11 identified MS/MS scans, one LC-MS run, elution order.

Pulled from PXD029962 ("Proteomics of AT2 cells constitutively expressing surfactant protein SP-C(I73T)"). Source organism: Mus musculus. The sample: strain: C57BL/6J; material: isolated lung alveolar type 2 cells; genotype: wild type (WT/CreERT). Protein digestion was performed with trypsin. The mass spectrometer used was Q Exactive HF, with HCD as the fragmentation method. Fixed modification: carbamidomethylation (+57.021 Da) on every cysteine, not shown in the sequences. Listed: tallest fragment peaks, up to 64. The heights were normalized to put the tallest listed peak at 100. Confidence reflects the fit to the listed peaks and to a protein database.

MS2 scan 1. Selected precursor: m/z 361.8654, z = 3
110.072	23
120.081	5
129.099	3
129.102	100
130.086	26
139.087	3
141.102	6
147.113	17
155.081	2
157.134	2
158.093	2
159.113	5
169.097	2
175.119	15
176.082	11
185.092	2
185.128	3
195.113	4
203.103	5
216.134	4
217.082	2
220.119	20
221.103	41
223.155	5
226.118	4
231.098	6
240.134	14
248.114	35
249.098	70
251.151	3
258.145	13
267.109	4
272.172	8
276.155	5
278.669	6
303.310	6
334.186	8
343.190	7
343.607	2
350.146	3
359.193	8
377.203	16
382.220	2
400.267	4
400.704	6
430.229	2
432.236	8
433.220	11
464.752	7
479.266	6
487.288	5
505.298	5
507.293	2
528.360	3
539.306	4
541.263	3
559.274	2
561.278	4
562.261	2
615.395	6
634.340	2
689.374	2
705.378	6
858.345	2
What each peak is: [(129.102, "y1-H2O+"), (249.098, "b2-NH3+"), (248.114, "b2-H2O+"), (130.086, "y1-NH3+"), (110.072, "imm(H)"), (147.113, "y1+"), (377.203, "y3+"), (258.145, "y2-H2O+"), (433.220, "b4-NH3+"), (432.236, "b4-H2O+"), (359.193, "y3-H2O+"), (705.378, "y6+"), (231.098, "internal-TE"), (487.288, "y4-H2O+"), (505.298, "y4+"), (223.155, "internal-HI-CO"), (276.155, "y2+"), (203.103, "internal-TE-CO"), (561.278, "b5-H2O+"), (185.128, "internal-IA"), (251.151, "internal-HI"), (562.261, "b5-NH3+"), (634.340, "y5+"), (430.229, "internal-AEKT"), (689.374, "b6-H2O+"), (157.134, "internal-IA-CO")]
Sequences that fit:
1) QHIAEKTEK [99%]
Mods: none
Precursor mass error: +2.2 ppm
Bonds covered: 6 of 8

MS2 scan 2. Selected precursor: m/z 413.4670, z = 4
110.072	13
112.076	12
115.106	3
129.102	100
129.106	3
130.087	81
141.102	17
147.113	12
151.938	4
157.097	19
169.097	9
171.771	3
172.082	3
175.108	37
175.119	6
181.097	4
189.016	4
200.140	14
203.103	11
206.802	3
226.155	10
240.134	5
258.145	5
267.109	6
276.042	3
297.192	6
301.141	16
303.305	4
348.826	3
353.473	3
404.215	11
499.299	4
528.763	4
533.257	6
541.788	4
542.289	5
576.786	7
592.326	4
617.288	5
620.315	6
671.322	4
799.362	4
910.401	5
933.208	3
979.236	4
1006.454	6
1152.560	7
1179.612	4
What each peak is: [(129.102, "y1-H2O+"), (130.087, "y1-NH3+"), (175.108, "a2+"), (110.072, "imm(H)"), (147.113, "y1+"), (203.103, "b2+"), (404.215, "y4+"), (576.786, "y10++"), (1152.560, "y10+"), (297.192, "internal-PAK"), (620.315, "internal-PKQEH"), (533.257, "y5+"), (258.145, "y2-H2O+"), (799.362, "y7+")]
Sequences that fit:
1) TTPAKPKQEHEGAEK [90%]
Mods: none
Precursor mass error: +1.0 ppm
Bonds covered: 6 of 14

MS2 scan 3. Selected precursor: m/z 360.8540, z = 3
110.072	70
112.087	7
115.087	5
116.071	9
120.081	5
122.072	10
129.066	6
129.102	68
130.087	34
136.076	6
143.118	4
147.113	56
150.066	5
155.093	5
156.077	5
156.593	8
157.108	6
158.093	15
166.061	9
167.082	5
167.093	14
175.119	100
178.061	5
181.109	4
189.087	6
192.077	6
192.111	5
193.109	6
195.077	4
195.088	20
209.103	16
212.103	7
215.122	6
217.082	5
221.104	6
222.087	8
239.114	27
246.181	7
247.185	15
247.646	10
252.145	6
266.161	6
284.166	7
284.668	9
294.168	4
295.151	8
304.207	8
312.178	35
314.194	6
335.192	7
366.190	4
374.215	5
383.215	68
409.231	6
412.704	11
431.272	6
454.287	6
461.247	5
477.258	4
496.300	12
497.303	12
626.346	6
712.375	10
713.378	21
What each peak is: [(175.119, "y1+"), (158.093, "y1-NH3+"), (112.087, "imm(R-NH3)"), (157.108, "y1-H2O+"), (461.247, "y4+"), (374.215, "y3+")]
Sequences that fit:
1) KTTMASSAQR [90%]
Mods: none
Precursor mass error: +0.8 ppm
Bonds covered: 3 of 9

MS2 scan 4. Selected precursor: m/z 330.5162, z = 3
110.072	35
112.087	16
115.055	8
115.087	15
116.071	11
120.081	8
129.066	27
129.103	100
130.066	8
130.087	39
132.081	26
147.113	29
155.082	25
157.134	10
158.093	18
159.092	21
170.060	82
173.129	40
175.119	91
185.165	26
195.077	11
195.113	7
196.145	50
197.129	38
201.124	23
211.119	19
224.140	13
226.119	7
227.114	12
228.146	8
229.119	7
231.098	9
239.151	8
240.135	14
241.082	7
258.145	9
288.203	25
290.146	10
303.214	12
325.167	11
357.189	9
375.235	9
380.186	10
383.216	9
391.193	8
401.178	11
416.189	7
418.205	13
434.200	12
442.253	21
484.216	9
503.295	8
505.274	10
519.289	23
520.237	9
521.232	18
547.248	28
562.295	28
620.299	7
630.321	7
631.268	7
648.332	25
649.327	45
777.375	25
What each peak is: [(129.103, "y1-H2O+"), (649.327, "y6+"), (130.087, "y1-NH3+"), (147.113, "y1+"), (562.295, "y5+"), (112.087, "imm(R-NH3)"), (224.140, "b2-H2O+"), (325.167, "y6++"), (505.274, "y4+")]
Sequences that fit:
1) QIVSGSRDK [90%]
Mods: none
Precursor mass error: -3.4 ppm
Bonds covered: 4 of 8

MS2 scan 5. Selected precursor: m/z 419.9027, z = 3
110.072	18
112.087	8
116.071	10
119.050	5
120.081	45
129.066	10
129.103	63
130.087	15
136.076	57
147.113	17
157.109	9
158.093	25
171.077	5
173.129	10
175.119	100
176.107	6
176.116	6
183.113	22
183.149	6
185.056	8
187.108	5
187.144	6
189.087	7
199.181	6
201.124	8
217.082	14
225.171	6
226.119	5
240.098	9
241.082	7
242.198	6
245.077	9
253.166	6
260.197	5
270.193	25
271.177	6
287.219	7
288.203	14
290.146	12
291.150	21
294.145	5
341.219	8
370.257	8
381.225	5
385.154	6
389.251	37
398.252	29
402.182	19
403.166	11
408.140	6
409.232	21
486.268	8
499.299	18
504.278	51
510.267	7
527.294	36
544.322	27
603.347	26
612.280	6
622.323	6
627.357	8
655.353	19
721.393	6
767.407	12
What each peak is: [(175.119, "y1+"), (504.278, "y4+"), (389.251, "y3+"), (527.294, "b4+"), (398.252, "b3+"), (603.347, "y5+"), (270.193, "b2+"), (158.093, "y1-NH3+"), (655.353, "b5+"), (499.299, "a4+"), (288.203, "y2+"), (157.109, "y1-H2O+"), (112.087, "imm(R-NH3)"), (627.357, "a5+"), (486.268, "y4-H2O+"), (370.257, "a3+"), (510.267, "b4-NH3+"), (242.198, "a2+"), (271.177, "y2-NH3+"), (253.166, "b2-NH3+"), (381.225, "b3-NH3+")]
Sequences that fit:
1) RLQEQVDTLR [99%]
Mods: none
Precursor mass error: +2.0 ppm
Bonds covered: 8 of 9

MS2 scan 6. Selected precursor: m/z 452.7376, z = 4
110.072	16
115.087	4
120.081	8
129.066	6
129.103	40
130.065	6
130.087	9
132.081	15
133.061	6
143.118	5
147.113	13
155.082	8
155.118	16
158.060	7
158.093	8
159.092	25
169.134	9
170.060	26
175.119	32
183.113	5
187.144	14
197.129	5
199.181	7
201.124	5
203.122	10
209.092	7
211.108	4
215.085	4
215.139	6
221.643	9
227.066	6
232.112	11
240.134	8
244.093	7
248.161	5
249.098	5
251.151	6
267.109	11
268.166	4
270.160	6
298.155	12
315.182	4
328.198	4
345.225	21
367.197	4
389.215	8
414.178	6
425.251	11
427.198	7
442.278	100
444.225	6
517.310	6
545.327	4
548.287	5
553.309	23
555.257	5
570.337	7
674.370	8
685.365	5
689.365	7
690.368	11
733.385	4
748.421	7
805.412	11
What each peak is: [(175.119, "y1+"), (158.093, "y1-NH3+"), (389.215, "y3+"), (120.081, "imm(F)"), (199.181, "a2+"), (517.310, "y4+"), (733.385, "y6+"), (367.197, "y6++")]
Sequences that fit:
1) LLNKFTENDSEKVDR [90%]
Mods: none
Precursor mass error: +5.6 ppm
Bonds covered: 4 of 14
Probably mixed in: WKEVQDQPGLR, 3+, precursor 452.58. Ions: b2+ 315.182, y3+ 345.225, y4+ 442.278, b3+ 444.225, y5+ 570.337, y6+ 685.365

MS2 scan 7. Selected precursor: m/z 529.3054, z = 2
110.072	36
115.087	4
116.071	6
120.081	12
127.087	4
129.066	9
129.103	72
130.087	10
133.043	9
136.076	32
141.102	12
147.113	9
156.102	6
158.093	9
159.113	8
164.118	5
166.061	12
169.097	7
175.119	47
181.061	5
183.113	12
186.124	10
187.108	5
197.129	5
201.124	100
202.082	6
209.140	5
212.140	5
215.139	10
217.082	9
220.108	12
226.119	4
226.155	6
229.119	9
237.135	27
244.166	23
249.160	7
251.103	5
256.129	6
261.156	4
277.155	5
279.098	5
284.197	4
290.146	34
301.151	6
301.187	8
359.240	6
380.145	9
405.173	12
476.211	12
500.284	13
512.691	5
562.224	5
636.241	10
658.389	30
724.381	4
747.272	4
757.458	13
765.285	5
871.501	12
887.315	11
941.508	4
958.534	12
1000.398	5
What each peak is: [(175.119, "y1+"), (658.389, "y6+"), (757.458, "y7+"), (958.534, "y9+"), (871.501, "y8+"), (158.093, "y1-NH3+"), (159.113, "a2+"), (169.097, "b2-H2O+"), (359.240, "y3+"), (301.151, "b3+"), (187.108, "b2+"), (941.508, "y9-NH3+")]
Sequences that fit:
1) VSNVEGILAR [99%]
Mods: none
Precursor mass error: +3.3 ppm
Bonds covered: 6 of 9

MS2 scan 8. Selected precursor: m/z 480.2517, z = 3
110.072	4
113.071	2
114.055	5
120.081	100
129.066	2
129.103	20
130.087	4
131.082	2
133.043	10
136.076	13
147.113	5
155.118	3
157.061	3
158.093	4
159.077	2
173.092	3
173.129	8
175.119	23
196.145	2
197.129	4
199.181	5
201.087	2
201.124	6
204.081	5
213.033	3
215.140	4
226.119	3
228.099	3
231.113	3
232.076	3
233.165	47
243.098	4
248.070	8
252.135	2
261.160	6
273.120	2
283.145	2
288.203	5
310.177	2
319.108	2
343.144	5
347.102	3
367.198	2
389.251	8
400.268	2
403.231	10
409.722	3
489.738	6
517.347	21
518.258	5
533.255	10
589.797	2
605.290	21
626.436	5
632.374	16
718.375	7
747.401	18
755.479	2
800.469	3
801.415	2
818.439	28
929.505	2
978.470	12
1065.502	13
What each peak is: [(120.081, "imm(F)"), (233.165, "a2+"), (818.439, "y7+"), (175.119, "y1+"), (517.347, "y4+"), (747.401, "y6+"), (632.374, "y5+"), (1065.502, "y9+"), (978.470, "y8+"), (533.255, "y9++"), (133.043, "imm(C(cam))"), (389.251, "y3+"), (173.129, "internal-LS-CO"), (248.070, "internal-SC"), (489.738, "y8++"), (261.160, "b2+"), (201.124, "internal-LS"), (204.081, "internal-CA-CO"), (288.203, "y2+"), (197.129, "internal-TL-H2O"), (158.093, "y1-NH3+"), (215.140, "internal-TL"), (409.722, "y7++"), (347.102, "internal-CAD"), (232.076, "internal-CA"), (589.797, "y10++"), (319.108, "internal-SCA"), (801.415, "y7-NH3+")]
Sequences that fit:
1) FILSCADDKTLR [99%]
Mods: only the fixed ones
Precursor mass error: +3.2 ppm
Bonds covered: 10 of 11

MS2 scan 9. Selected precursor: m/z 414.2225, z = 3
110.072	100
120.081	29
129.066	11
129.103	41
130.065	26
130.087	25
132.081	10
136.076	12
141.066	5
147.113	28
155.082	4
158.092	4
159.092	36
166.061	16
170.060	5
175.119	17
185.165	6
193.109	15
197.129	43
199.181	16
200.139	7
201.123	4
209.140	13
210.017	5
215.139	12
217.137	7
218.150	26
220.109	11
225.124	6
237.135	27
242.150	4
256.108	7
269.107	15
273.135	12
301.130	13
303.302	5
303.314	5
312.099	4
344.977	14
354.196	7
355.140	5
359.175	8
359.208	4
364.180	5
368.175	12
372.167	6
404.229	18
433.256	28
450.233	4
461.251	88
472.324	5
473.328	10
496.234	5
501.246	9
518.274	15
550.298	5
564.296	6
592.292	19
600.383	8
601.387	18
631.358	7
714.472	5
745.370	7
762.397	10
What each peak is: [(110.072, "imm(H)"), (461.251, "b4-H2O+"), (129.103, "y1-H2O+"), (159.092, "imm(W)"), (147.113, "y1+"), (237.135, "internal-VH"), (218.150, "y2+"), (130.087, "y1-NH3+"), (592.292, "b5-H2O+"), (404.229, "y3+"), (269.107, "internal-HM"), (518.274, "y4+"), (209.140, "internal-VH-CO"), (301.130, "internal-NW"), (273.135, "internal-NW-CO"), (215.139, "a2+"), (368.175, "internal-VHM"), (762.397, "y6+"), (501.246, "y4-NH3+"), (359.175, "internal-MIN"), (631.358, "y5+"), (200.139, "y2-H2O+"), (745.370, "y6-NH3+"), (372.167, "internal-NWA"), (225.124, "b2-H2O+"), (496.234, "internal-HMIN"), (201.123, "y2-NH3+"), (450.233, "y7++")]
Sequences that fit:
1) ELVHMINWAK [99%]
Mods: none
Precursor mass error: +1.8 ppm
Bonds covered: 7 of 9

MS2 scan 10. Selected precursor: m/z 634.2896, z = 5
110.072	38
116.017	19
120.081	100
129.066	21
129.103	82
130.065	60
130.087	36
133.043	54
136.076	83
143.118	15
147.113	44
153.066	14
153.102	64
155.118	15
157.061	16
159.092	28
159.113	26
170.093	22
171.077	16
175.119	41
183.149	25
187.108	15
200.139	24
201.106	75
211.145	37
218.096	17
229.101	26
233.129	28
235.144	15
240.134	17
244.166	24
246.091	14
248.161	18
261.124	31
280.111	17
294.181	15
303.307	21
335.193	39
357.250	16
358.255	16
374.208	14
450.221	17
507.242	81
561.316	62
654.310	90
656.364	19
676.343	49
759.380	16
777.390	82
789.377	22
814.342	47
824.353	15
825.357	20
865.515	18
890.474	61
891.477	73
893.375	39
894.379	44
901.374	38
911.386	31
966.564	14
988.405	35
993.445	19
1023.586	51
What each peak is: [(120.081, "imm(F)"), (654.310, "y6+"), (136.076, "imm(Y)"), (129.103, "y1-H2O+"), (507.242, "y5+"), (133.043, "imm(C(cam))"), (814.342, "y7+"), (147.113, "y1+"), (335.193, "y3+"), (110.072, "imm(H)"), (901.374, "y8+"), (211.145, "b2+"), (130.087, "y1-NH3+"), (988.405, "y9+"), (183.149, "a2+"), (248.161, "y2+"), (450.221, "y4+"), (374.208, "internal-PYL")]
Sequences that fit:
1) LPMPYLKDELHHSGWNTCSSCFGDSTK [90%]
Mods: only the fixed ones
Precursor mass error: +5.3 ppm
Bonds covered: 10 of 26
Probably mixed in: SVEHADGQSVLTDSLWR, 3+, precursor 633.98. Ions: y1+ 175.119, b2+ 187.108, y4+ 561.316, y5+ 676.343, y6+ 777.390, b8+ 824.353, y7+ 890.474, b9+ 911.386

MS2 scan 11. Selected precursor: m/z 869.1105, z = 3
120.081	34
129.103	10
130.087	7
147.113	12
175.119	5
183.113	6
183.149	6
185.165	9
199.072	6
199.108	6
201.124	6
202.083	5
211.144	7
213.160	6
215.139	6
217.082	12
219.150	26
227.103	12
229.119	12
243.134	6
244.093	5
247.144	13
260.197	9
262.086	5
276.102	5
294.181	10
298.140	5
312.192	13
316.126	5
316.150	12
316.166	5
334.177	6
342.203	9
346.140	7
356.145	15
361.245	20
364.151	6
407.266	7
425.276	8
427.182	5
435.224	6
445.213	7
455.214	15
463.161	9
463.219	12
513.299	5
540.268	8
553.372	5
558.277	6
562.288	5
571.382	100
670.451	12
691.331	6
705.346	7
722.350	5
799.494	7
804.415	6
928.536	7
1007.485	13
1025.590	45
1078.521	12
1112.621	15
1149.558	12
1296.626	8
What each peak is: [(571.382, "y5+"), (1025.590, "y9+"), (120.081, "imm(F)"), (219.150, "a2+"), (361.245, "y3+"), (455.214, "internal-PEEV"), (1112.621, "y10+"), (356.145, "internal-PEE"), (312.192, "internal-PIT"), (247.144, "b2+"), (229.119, "internal-EV"), (316.150, "internal-SEV"), (147.113, "y1+"), (463.219, "b4+"), (670.451, "y6+"), (227.103, "internal-PE"), (217.082, "internal-SE"), (129.103, "y1-H2O+"), (294.181, "internal-PIT-H2O"), (342.203, "internal-VEL"), (185.165, "internal-LV-CO"), (260.197, "y2+"), (463.161, "internal-SNNM(ox)"), (425.276, "internal-PITL"), (130.087, "y1-NH3+"), (799.494, "y7+"), (445.213, "b4-H2O+"), (928.536, "y8+"), (211.144, "internal-PI"), (346.140, "internal-FSE-H2O"), (804.415, "b7+"), (364.151, "internal-FSE"), (183.149, "internal-PI-CO"), (199.108, "internal-PE-CO"), (215.139, "internal-IT"), (213.160, "internal-LV"), (243.134, "internal-EL"), (691.331, "b6+"), (201.124, "internal-EV-CO"), (435.224, "a4+"), (334.177, "b3+"), (199.072, "internal-SE-H2O"), (513.299, "y9++"), (553.372, "y5-H2O+"), (202.083, "internal-SN"), (298.140, "internal-SEV-H2O"), (316.166, "b3-H2O+"), (316.126, "internal-SNN"), (262.086, "internal-NM(ox)"), (562.288, "b5+"), (276.102, "internal-M(ox)Q")]
Sequences that fit:
1) VFSEVELVSNNM(ox)QSPEEVPITLK [99%]
Mods: oxidation on M12
Precursor mass error: +4.0 ppm
Bonds covered: 15 of 22